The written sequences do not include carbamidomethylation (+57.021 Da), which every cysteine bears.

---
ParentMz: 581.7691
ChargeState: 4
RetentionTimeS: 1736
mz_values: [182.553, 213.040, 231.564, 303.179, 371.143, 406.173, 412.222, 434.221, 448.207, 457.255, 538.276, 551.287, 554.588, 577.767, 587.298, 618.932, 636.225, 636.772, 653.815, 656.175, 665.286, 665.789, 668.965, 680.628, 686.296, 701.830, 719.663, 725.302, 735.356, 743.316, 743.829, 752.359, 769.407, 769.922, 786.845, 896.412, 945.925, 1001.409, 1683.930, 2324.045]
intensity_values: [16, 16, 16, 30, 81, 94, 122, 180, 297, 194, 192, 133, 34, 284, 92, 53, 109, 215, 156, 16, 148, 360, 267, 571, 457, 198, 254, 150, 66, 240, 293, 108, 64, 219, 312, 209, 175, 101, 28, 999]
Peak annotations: 303.179 -> y2+, 434.221 -> y3+, 636.772 -> y10++, 665.286 -> y11++, 786.845 -> y14++, 686.296 -> y19+++, 551.287 -> b6+, 752.359 -> b8+, 896.412 -> b10+, 945.925 -> b19++, 2324.045 -> precursor+
Sequences that fit: {"APVPADSNSGVGEKADEELMQR, carrying an aluminium ion in place of three protons (+23.958 Da) at an undetermined site": "40%", "other": "60%"}
Observed mass: 2323.047 Da

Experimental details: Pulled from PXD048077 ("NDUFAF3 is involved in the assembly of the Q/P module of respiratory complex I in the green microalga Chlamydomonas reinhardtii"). Sampled organism(s): Chlamydomonas reinhardtii. Recorded for this sample: material: purified mitochondria; extract: immunoprecipitation eluate. Proteolysis: trypsin. Instrument of acquisition: Q Exactive.